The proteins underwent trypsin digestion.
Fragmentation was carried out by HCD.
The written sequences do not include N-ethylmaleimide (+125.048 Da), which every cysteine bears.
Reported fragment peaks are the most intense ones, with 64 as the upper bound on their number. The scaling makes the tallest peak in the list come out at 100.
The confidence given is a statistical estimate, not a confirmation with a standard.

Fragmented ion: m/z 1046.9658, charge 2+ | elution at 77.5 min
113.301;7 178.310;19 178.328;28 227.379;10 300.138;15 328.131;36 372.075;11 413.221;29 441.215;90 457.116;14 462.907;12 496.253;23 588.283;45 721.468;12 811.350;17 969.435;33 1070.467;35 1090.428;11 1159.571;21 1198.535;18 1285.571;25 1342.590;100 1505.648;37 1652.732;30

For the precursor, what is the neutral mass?
Take the m/z, subtract 1.00728, multiply what remains by 2, and you get 2091.917 Da.

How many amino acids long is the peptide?
A total of 18 residues.

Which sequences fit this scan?
CVIFYGSQTGTAEDYGTR - 99%

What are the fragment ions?
a2 300.138; b2 328.131; a3 413.221; b3 441.215; y4 496.253; b4 588.283; y7 811.350; y9 969.435; y10 1070.467; y11 1198.535; y12 1285.571; y13 1342.590; y14 1505.648; y15 1652.732